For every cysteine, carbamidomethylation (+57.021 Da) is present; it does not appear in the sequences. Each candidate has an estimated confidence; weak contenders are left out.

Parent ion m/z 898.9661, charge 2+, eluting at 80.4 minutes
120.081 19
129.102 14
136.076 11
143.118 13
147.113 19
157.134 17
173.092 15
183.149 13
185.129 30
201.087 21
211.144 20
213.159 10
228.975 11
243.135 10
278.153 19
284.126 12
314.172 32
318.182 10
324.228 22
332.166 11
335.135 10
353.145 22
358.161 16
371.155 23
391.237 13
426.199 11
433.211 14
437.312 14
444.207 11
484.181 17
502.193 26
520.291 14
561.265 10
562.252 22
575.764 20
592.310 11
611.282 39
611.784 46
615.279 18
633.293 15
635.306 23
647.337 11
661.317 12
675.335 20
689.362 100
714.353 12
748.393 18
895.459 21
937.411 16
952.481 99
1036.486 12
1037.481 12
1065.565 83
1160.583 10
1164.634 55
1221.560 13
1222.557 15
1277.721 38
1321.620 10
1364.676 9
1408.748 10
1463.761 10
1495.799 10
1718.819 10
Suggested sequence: EATSMLVLGFIDEIMK
Confidence: 99%
Theoretical neutral mass: 1795.9100 Da
Precursor mass error: +4.3 ppm
Bond coverage: 13 of 15
Precursor neutral mass: 1795.918 Da
Peaks accounted for: 952.48 = y_8 | 1065.57 = y_9 | 1164.63 = y_10 | 1277.72 = y_11 | 502.19 = b_5-H2O | 635.31 = y_5 | 371.16 = b_4-H2O | 895.46 = y_7 | 201.09 = b_2 | 147.11 = y_1 | 120.08 = imm F | 278.15 = y_2 | 748.39 = y_6 | 615.28 = b_6-H2O | 358.16 = int IDE | 633.29 = b_6 | 173.09 = a_2 | 129.10 = y_1-H2O | 433.21 = int TSML | 391.24 = y_3 | 284.13 = b_3-H2O | 714.35 = b_7-H2O | 332.17 = int SML | 1408.75 = y_12 | 213.16 = int LV | 243.14 = int EI | 1495.80 = y_13 | 318.18 = int LGF

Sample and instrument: Sample conditions: organism: Metallosphaera javensis and Candidatus Micrarchaeota ARM-1; material: whole cells; treatment: co-culture with symbiont ARM-1. The protein sample was treated with trypsin for digestion. Mass spectrometer Orbitrap Exploris 480, fragmentation HCD.